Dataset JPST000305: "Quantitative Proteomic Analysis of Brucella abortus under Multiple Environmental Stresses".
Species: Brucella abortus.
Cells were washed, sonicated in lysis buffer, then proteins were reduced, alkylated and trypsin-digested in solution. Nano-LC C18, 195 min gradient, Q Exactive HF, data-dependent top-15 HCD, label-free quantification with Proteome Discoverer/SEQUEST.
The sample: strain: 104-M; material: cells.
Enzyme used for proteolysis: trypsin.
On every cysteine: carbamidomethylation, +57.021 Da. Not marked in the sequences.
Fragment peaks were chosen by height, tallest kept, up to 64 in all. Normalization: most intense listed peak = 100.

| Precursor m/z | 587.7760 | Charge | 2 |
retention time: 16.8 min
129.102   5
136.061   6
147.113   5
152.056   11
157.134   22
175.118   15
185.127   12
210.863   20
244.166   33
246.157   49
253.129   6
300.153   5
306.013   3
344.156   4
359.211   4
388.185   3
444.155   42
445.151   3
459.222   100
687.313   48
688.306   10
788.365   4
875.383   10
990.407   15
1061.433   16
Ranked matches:
#1 IADSTPACDPK - 99%
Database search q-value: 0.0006; Organism: Brucella abortus; Neutral mass: 1173.537 Da; Specificity: one end was not made by the enzyme; Order taken from the database: P6-D9
What each peak is:
129.10,y1-H2O
147.11,y1
157.13,a2
185.13,b2
244.17,y2
300.15,b3
344.16,y6++
444.16,int(PACD)
687.31,y6
788.37,y7
875.38,y8
990.41,y9
1061.43,y10